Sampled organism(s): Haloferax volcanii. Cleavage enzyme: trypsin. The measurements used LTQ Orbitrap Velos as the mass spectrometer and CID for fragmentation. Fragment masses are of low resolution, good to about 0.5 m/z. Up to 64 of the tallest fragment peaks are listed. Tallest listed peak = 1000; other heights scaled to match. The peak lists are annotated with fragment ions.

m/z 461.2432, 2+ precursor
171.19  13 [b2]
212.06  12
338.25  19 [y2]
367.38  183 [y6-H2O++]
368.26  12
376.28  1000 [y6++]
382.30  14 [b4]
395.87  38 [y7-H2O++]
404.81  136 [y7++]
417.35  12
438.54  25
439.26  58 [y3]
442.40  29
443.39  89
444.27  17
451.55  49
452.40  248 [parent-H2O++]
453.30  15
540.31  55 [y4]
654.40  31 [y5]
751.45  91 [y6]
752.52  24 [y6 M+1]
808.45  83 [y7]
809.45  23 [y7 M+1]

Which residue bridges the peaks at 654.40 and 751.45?
The residue matching the gap of 97.05 is proline (P), residue mass 97.05.

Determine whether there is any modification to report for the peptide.
None to report.

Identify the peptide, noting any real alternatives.
1) LGPNTTYR, probability 0.99

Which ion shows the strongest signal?
At m/z 376.28: y6++, corresponding to the last 6 residues (PNTTYR), charge 2+.